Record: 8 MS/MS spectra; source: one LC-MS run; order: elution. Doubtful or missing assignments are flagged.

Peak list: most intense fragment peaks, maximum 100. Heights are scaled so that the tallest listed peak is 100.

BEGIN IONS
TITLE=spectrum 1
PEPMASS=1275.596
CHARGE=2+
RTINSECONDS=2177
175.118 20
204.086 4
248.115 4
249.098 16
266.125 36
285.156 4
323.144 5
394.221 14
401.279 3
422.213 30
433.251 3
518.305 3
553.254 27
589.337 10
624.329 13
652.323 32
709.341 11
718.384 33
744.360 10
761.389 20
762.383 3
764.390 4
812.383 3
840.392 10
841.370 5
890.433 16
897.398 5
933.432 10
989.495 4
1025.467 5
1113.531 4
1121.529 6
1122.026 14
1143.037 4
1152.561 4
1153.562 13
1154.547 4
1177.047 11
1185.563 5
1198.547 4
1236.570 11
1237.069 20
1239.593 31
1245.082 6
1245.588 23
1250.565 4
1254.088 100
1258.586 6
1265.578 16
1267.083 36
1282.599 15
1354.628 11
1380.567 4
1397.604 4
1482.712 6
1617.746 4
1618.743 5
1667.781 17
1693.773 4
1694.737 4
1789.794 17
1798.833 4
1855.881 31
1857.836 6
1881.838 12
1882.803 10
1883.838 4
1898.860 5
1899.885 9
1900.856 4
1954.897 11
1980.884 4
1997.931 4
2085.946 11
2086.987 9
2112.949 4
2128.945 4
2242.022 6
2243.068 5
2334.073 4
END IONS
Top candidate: HQGVMVGMGQK[+43.0058]DSYVGDEAQSKR (prob. 0.45)
Peak assignments: 175.118 [y1] | 518.305 [y4] | 589.337 [y5] | 718.384 [y6] | 890.433 [y8] | 989.495 [y9] | 1152.561 [y10] | 1239.593 [y11] | 1354.628 [y12] | 1898.860 [y17] | 1997.931 [y18] | 2128.945 [y19] | 1143.037 [y21^2] | 266.125 [b2] | 323.144 [b3] | 422.213 [b4] | 553.254 [b5] | 652.323 [b6] | 709.341 [b7] | 840.392 [b8] | 897.398 [b9] | 1025.467 [b10] | 1693.773 [y15-NH3] | 1881.838 [y17-NH3] | 1980.884 [y18-NH3] | 1198.547 [y22-NH3^2] | 248.115 [b2-H2O] | 249.098 [b2-NH3] | 394.221 [a4] | 624.329 [a6] | 812.383 [a8] | 1267.083 [parent-NH3^2] | 285.156 [int. QGV]

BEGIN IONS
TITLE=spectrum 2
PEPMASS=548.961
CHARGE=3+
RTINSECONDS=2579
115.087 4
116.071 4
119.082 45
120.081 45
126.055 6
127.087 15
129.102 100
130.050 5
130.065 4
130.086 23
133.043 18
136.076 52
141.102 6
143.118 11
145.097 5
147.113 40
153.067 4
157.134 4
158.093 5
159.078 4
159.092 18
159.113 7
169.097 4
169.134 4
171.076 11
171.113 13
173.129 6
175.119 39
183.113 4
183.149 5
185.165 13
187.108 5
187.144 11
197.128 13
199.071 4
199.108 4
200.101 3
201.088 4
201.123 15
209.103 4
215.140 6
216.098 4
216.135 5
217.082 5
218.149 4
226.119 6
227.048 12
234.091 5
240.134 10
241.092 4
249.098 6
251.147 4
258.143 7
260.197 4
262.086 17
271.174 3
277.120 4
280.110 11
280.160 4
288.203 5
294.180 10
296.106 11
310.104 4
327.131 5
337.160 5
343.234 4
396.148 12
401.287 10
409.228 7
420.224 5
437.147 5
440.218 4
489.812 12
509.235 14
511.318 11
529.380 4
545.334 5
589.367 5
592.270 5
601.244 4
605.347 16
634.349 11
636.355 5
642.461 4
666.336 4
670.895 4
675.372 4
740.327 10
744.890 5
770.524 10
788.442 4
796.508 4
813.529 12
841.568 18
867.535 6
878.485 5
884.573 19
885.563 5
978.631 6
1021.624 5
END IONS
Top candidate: no reliable match

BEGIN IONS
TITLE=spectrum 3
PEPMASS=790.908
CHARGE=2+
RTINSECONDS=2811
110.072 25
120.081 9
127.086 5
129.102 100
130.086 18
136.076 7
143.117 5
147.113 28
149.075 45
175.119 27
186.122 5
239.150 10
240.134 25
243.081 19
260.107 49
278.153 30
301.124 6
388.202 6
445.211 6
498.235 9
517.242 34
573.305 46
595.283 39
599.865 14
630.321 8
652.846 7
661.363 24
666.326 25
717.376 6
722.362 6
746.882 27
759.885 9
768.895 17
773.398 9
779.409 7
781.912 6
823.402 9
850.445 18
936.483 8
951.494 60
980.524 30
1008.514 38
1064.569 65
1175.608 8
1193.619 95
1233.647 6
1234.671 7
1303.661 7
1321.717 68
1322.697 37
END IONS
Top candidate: MQKEITALAP[+15.9949]STM[+15.9949]K (prob. 0.70)
Peak assignments: 147.113 [y1] | 595.283 [y5] | 666.326 [y6] | 779.409 [y7] | 850.445 [y8] | 951.494 [y9] | 1064.569 [y10] | 1193.619 [y11] | 1321.717 [y12] | 661.363 [y12^2] | 260.107 [b2] | 388.202 [b3] | 517.242 [b4] | 630.321 [b5] | 129.102 [y1-H2O] | 130.086 [y1-NH3] | 1175.608 [y11-H2O] | 652.846 [y12-NH3^2] | 243.081 [b2-NH3] | 781.912 [parent-H2O^2]

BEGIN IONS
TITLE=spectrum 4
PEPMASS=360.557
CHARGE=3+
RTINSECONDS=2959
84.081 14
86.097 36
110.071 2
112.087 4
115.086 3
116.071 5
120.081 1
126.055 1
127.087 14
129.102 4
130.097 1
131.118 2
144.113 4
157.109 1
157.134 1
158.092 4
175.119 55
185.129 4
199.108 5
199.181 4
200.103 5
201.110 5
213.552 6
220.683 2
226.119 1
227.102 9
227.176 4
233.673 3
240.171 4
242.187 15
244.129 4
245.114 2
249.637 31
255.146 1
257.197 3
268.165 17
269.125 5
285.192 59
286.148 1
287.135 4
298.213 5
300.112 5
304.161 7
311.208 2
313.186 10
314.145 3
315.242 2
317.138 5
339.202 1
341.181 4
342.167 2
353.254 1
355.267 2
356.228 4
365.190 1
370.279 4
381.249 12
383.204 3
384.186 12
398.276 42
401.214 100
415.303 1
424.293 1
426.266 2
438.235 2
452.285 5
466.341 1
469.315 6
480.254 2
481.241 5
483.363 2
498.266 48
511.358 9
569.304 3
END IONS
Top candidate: IK[+43.0058]IIAPPER (prob. 0.75); else [+43.0058]-IKIIAPPER (prob. 0.15)
The peaks do not settle the modification site.
Peak assignments for the leading candidate: 175.119 [y1] | 304.161 [y2] | 401.214 [y3] | 201.110 [y3^2] | 498.266 [y4] | 249.637 [y4^2] | 569.304 [y5] | 285.192 [b2] | 398.276 [b3] | 511.358 [b4] | 157.109 [y1-H2O] | 158.092 [y1-NH3] | 286.148 [y2-H2O] | 287.135 [y2-NH3] | 383.204 [y3-H2O] | 384.186 [y3-NH3] | 480.254 [y4-H2O] | 481.241 [y4-NH3] | 268.165 [b2-NH3] | 381.249 [b3-NH3] | 257.197 [a2] | 370.279 [a3] | 483.363 [a4] | 157.134 [int. IA-CO] | 185.129 [int. IA] | 199.108 [int. PE-CO] | 199.181 [int. II-CO] | 227.102 [int. PE] | 227.176 [int. II] | 298.213 [int. IIA] | 469.315 [int. K[+43.0058]IIA] | 86.097 [L/I immonium] | 112.087 [R-NH3 immonium]

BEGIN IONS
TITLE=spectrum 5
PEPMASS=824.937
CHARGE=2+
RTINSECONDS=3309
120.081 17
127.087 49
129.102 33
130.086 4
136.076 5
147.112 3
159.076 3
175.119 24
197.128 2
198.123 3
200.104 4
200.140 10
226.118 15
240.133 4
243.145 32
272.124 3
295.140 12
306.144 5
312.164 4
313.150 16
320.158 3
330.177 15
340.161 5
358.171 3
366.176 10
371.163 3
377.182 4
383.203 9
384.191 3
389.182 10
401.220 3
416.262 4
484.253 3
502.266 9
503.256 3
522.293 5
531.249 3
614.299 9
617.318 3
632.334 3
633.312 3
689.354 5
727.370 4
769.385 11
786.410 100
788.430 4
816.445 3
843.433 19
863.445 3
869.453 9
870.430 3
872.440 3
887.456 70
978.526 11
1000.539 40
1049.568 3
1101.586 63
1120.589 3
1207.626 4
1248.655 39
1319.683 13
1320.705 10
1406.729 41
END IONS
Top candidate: AK[+43.0058]SAFTITPGSEQIR (prob. 0.85)
Peak assignments: 175.119 [y1] | 416.262 [y3] | 632.334 [y5] | 689.354 [y6] | 786.410 [y7] | 887.456 [y8] | 1000.539 [y9] | 1101.586 [y10] | 1248.655 [y11] | 1319.683 [y12] | 1406.729 [y13] | 243.145 [b2] | 330.177 [b3] | 769.385 [y7-NH3] | 869.453 [y8-H2O] | 870.430 [y8-NH3] | 226.118 [b2-NH3] | 312.164 [b3-H2O] | 313.150 [b3-NH3] | 383.203 [b4-H2O] | 384.191 [b4-NH3] | 531.249 [b5-NH3] | 159.076 [int. SA] | 306.144 [int. SAF] | 320.158 [int. AFT] | 120.081 [F immonium]

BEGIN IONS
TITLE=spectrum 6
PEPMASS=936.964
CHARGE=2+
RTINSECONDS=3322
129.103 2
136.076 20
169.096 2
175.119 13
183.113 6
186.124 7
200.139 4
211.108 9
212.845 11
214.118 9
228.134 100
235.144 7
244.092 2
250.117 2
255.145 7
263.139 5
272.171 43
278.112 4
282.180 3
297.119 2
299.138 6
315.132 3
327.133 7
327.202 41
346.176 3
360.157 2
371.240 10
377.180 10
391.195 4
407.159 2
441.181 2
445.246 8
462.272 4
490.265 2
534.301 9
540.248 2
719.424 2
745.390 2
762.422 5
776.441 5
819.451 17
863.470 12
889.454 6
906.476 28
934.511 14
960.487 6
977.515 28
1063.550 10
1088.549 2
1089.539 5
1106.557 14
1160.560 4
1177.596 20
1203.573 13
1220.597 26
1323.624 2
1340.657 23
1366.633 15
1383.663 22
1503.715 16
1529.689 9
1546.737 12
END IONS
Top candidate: INVYYNEASGGK[+43.0058]YVPR (prob. 0.90)
Peak assignments: 175.119 [y1] | 272.171 [y2] | 371.240 [y3] | 534.301 [y4] | 762.422 [y6] | 819.451 [y7] | 906.476 [y8] | 977.515 [y9] | 1106.557 [y10] | 1220.597 [y11] | 1383.663 [y12] | 1546.737 [y13] | 228.134 [b2] | 327.202 [b3] | 490.265 [b4] | 255.145 [y2-NH3] | 889.454 [y8-NH3] | 960.487 [y9-NH3] | 1088.549 [y10-H2O] | 1089.539 [y10-NH3] | 1203.573 [y11-NH3] | 1366.633 [y12-NH3] | 1529.689 [y13-NH3] | 211.108 [b2-NH3] | 200.139 [a2] | 462.272 [a4] | 186.124 [int. NV-CO] | 214.118 [int. NV] | 235.144 [int. VY-CO] | 244.092 [int. NE] | 250.117 [int. YN-CO] | 263.139 [int. VY] | 278.112 [int. YN] | 297.119 [int. NEA-H2O] | 299.138 [int. YY-CO] | 315.132 [int. NEA] | 327.133 [int. YY] | 377.180 [int. NVY] | 540.248 [int. NVYY] | 136.076 [Y immonium]

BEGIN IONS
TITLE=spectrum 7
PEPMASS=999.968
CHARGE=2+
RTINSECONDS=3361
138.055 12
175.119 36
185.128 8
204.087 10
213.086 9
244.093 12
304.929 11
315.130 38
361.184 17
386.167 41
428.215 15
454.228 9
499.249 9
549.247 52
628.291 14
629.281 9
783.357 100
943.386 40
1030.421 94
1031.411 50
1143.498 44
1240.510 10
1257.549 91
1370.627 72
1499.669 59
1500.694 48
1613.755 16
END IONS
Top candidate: AGADALELNLSC[+57.0215]PHGMGER picked at isotope +1 (prob. 0.99)
Peak assignments: 175.119 [y1] | 361.184 [y3] | 549.247 [y5] | 783.357 [y7] | 943.386 [y8] | 1030.421 [y9] | 1143.498 [y10] | 1257.549 [y11] | 629.281 [y11^2] | 1370.627 [y12] | 1499.669 [y13] | 315.130 [b4] | 386.167 [b5] | 499.249 [b6] | 628.291 [b7] | 1240.510 [y11-NH3] | 185.128 [int. AL] | 244.093 [int. GAD]

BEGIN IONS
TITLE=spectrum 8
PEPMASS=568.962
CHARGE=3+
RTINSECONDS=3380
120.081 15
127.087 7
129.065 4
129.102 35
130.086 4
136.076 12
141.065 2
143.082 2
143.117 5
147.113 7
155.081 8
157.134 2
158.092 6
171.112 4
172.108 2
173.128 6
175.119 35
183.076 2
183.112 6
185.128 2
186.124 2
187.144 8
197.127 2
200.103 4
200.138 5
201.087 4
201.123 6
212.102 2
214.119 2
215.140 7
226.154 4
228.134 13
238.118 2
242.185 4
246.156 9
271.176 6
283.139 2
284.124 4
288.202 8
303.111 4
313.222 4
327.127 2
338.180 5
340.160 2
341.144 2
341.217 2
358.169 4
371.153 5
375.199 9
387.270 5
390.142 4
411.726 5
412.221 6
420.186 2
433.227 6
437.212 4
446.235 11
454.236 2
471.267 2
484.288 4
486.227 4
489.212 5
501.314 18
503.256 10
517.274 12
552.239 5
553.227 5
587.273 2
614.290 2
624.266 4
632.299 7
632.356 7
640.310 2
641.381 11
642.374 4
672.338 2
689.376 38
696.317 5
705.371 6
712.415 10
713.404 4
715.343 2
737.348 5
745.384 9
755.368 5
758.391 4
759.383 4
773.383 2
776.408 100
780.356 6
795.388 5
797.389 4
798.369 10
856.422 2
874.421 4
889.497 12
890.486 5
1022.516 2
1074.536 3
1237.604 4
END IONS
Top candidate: QATK[+43.0058]DAGTISGMNVLR (prob. 0.90)
Peak assignments: 175.119 [y1] | 288.202 [y2] | 387.270 [y3] | 501.314 [y4] | 632.356 [y5] | 689.376 [y6] | 776.408 [y7] | 889.497 [y8] | 200.103 [b2] | 587.273 [b5] | 715.343 [b7] | 358.169 [b7^2] | 158.092 [y1-NH3] | 271.176 [y2-NH3] | 484.288 [y4-NH3] | 758.391 [y7-H2O] | 759.383 [y7-NH3] | 183.076 [b2-NH3] | 283.139 [b3-H2O] | 284.124 [b3-NH3] | 454.236 [b4-H2O] | 640.310 [b6-H2O] | 798.369 [b8-H2O] | 172.108 [a2] | 129.065 [int. AG] | 173.128 [int. IS-CO] | 183.112 [int. IS-H2O] | 186.124 [int. NV-CO] | 187.144 [int. TI-CO] | 197.127 [int. TI-H2O] | 201.123 [int. IS] | 214.119 [int. NV] | 215.140 [int. TI] | 303.111 [int. GMN] | 390.142 [int. SGMN]

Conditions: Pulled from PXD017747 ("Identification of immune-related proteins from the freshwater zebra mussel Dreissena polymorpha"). The sample was sourced from Dreissena polymorpha. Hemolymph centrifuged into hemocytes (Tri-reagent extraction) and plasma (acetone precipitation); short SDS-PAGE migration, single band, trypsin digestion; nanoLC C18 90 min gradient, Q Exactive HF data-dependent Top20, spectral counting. The peptides come from proteins digested with trypsin. What were the spectra measured on? Q Exactive HF.